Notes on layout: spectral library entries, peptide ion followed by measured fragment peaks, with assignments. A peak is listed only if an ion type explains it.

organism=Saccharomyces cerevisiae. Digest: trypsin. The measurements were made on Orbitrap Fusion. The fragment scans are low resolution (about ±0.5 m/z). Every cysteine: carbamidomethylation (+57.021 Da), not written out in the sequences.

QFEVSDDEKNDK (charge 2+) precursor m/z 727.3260
259.18	2	b2-NH3
376.22	1	y3
388.13	4	b3-NH3
405.20	2	b3
525.41	3	y9++
633.39	6	y5
663.54	4	y11++
718.71	100	prec-H2O++
748.34	5	y6
803.34	2	b7-H2O
821.41	1	b7
863.44	3	y7
864.45	1	y7 iso1
950.48	10	y8 or b8
1049.54	5	y9
1178.58	4	y10
1179.60	1	y10 iso1
1290.61	2	b11-NH3
1291.56	1	b11-NH3 iso1
Conf.: 99%

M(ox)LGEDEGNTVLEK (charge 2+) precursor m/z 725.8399
233.16	34	a2
243.26	2	b2-H2O
258.13	8	y2-H2O
261.09	30	b2
276.22	12	y2
318.16	14	b3
389.24	62	y3
390.25	10	y3 iso1
419.20	5	a4
429.14	11	b4-H2O
447.17	27	b4
488.27	20	y4
489.33	5	y4 iso1
503.13	15	y9++
544.29	6	b5-H2O
562.27	33	b5
563.21	8	b5 iso1
589.44	19	y5
590.29	6	y5 iso1
595.93	6	y11++
691.38	29	b6
717.11	46	prec-H2O++
760.44	67	y7
761.43	27	y7 iso1
862.37	7	b8
863.33	3	b8 iso1
871.48	6	y8-H2O
889.52	49	y8
890.49	21	y8 iso1
945.41	4	b9-H2O
946.38	4	b9-NH3
963.45	7	b9
987.59	5	y9-NH3
1004.55	88	y9
1005.55	32	y9 iso1
1044.57	13	b10-H2O
1045.48	14	b10-NH3
1062.50	21	b10
1063.53	11	b10 iso1
1133.59	25	y10
1134.58	12	y10 iso1
1158.58	6	b11-NH3
1172.58	5	y11-H2O
1175.60	10	b11
1190.63	100	y11
1191.66	55	y11 iso1
1304.65	13	b12
1305.65	9	b12 iso1
Conf.: 99%